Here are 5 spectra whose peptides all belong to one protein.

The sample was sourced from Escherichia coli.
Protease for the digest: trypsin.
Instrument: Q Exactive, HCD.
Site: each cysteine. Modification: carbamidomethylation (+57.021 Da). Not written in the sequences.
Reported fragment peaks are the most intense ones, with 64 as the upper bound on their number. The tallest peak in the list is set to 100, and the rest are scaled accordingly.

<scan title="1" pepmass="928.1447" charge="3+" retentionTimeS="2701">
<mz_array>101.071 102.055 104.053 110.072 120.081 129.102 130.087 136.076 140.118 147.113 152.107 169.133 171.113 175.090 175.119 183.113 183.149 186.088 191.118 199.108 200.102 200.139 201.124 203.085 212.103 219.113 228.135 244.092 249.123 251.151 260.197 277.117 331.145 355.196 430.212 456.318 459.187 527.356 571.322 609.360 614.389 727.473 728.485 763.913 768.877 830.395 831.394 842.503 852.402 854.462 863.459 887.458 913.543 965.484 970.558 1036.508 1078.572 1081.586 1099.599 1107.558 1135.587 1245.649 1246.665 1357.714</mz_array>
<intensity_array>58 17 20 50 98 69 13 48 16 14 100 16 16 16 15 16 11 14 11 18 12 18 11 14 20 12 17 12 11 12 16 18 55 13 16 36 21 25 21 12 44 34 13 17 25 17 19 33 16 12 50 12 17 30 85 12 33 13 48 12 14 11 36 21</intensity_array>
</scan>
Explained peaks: y1 +K (147.113) | y2 +L (260.197) | y3 +K(+68.03) (456.318) | y4 +A (527.356) | y5 +S (614.389) | y6 +L (727.473) | y7 +D (842.503) | y8 +A (913.543) | y9 +G (970.558) | y10 +E (1099.599) | y11 +F (1246.665) | b2 +MA (203.085) | b3 +Q (331.145) | b4 +V (430.212) | b8 (852.402) | b9 +I (965.484) | b10 +L (1078.572) | b11 +G (1135.587) | b15 2+ (768.877) | y1-H2O (129.102) | y1-NH3 (130.087) | y10-H2O (1081.586) | a2 (175.090) | internal-VA (171.113) | internal-LS-H2O (183.113) | internal-NA (186.088) | internal-AF-CO (191.118) | internal-AQ (200.102) | internal-QV-CO (200.139) | internal-LS (201.124) | internal-AF (219.113) | internal-QV (228.135) | internal-EN (244.092) | internal-FE-CO (249.123) | internal-HI (251.151) | internal-FE (277.117) | internal-SAK(+68.03) (355.196) | imm Q (101.071) | imm E (102.055) | imm M (104.053) | imm H (110.072) | imm F (120.081)
Suggested sequence: MAQVAVDHILGSENAFEGADLSAK(+68.03)LK (confidence 0.99)

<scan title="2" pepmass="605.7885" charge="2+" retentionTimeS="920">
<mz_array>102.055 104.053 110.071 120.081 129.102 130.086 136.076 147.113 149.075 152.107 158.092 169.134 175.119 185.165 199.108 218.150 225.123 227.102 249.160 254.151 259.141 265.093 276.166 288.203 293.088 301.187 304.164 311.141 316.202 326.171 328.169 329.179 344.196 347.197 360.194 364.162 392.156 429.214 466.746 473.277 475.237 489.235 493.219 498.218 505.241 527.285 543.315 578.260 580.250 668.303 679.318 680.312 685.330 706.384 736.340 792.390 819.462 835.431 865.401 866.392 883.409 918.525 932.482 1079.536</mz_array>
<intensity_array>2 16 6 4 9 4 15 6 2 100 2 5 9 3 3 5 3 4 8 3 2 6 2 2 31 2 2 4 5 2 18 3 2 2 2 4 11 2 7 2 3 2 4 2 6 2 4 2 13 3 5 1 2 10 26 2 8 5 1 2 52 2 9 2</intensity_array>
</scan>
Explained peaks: y1 +R (175.119) | y2 +T (276.166) | y4 +GC (493.219) | y5 +S (580.250) | y6 +V (679.318) | y7 +G (736.340) | y8 +F (883.409) | y9 +K(+68.03) (1079.536) | b2 +MK(+68.03) (328.169) | b3 +F (475.237) | y1-NH3 (158.092) | y2-NH3 (259.141) | y8-H2O (865.401) | b2-NH3 (311.141) | internal-FGV (304.164) | imm M (104.053) | imm F (120.081)
Suggested sequence: MK(+68.03)FGVSGCTR (confidence 0.99)

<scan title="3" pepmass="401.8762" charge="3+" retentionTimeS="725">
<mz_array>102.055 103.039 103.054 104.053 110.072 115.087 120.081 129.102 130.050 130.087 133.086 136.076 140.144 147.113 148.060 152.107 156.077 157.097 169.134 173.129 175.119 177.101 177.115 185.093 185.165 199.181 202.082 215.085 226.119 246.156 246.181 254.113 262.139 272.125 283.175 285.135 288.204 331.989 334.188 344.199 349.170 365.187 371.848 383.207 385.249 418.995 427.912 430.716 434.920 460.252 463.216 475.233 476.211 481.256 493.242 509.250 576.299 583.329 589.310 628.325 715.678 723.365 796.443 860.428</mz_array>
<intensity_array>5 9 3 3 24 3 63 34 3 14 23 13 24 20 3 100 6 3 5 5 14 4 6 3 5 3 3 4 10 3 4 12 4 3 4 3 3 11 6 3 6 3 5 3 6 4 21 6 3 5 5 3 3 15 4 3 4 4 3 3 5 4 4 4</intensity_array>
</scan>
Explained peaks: y1 +K (147.113) | y2 +D (262.139) | y3 +S (349.170) | y4 +N (463.216) | y5 +I (576.299) | y6 +F (723.365) | y7 +H (860.428) | y7 2+ (430.716) | b2 +FK(+68.03) (344.199) | b3 +H (481.256) | b4 +F (628.325) | y1-H2O (129.102) | y1-NH3 (130.087) | imm H (110.072) | imm F (120.081)
Suggested sequence: FK(+68.03)HFINSDK (confidence 0.99)

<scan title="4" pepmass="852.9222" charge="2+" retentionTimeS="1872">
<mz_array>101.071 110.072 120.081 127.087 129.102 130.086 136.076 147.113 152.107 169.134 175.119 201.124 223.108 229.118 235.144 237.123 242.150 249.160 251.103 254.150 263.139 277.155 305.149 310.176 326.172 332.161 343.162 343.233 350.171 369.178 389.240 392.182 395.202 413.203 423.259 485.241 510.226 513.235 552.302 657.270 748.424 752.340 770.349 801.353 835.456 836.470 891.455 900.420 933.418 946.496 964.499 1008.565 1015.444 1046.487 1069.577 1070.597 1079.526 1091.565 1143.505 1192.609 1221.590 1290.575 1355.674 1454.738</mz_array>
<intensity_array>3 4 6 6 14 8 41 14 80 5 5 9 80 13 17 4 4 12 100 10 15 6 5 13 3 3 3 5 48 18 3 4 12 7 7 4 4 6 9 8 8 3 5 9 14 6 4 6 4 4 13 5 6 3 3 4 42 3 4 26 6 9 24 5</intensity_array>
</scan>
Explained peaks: y1 +K (147.113) | y2 +Y (310.176) | y3 +I (423.259) | y4 +E (552.302) | y5 +K(+68.03) (748.424) | y6 +S (835.456) | y7 +E (964.499) | y8 +D (1079.526) | y9 +L (1192.609) | y10 +Y (1355.674) | y11 +V (1454.738) | b2 +SY (251.103) | b3 +V (350.171) | b4 +Y (513.235) | y1-H2O (129.102) | y1-NH3 (130.086) | y7-H2O (946.496) | b3-H2O (332.161) | a2 (223.108) | a4 (485.241) | internal-LD-CO (201.124) | internal-LD (229.118) | internal-YV-CO (235.144) | internal-YL-CO (249.160) | internal-YV (263.139) | internal-YL (277.155) | internal-K(+68.03)E (326.172) | internal-YLD (392.182) | internal-ESK(+68.03) (413.203) | imm Y (136.076)
Suggested sequence: SYVYLDESK(+68.03)EIYK (confidence 0.99)

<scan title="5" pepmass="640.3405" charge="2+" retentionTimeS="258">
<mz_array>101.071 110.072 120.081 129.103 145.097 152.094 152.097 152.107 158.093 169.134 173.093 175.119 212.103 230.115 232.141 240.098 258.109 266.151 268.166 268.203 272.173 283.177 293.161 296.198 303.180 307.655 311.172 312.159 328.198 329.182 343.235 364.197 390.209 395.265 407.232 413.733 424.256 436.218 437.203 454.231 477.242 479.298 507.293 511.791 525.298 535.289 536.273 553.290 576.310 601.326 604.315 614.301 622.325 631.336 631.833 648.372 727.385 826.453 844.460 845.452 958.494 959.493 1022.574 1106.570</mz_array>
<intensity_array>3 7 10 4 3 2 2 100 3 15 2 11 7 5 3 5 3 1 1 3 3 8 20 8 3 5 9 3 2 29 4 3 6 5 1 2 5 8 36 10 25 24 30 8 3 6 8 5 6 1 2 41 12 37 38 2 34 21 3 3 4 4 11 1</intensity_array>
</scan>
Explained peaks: y1 +R (175.119) | y2 +G (232.141) | y3 +A (303.180) | y4 +S (390.209) | y5 +S (477.242) | y6 +H (614.301) | y6 2+ (307.655) | y7 +I (727.385) | y7 2+ (364.197) | y8 +V (826.453) | y8 2+ (413.733) | y9 +K(+68.03) (1022.574) | y9 2+ (511.791) | y10 2+ +E (576.310) | b2 +QE (258.109) | b3 +K(+68.03) (454.231) | y1-NH3 (158.093) | b2-H2O (240.098) | b3-H2O (436.218) | b3-NH3 (437.203) | b4-H2O (535.289) | b4-NH3 (536.273) | b5-H2O (648.372) | b8-H2O (959.493) | a1 (101.071) | a2 (230.115) | prec-H2O 2+ (631.336) | prec-NH3 2+ (631.833) | internal-K(+68.03)V-CO (268.203) | internal-K(+68.03)V (296.198) | imm H (110.072)
Suggested sequence: QEK(+68.03)VIHSSAGR (confidence 0.99)

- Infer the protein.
  Nitrite reductase (NADH) large subunit (nirB, P08201).

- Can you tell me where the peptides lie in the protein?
  QEKVIHSSAGR (88-98), MAQVAVDHILGSENAFEGADLSAKLK (299-324), SYVYLDESKEIYK (345-357), MKFGVSGCTR (674-683), FKHFINSDK (807-815).

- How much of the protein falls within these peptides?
  That is 69 of 847 residues, so 8%.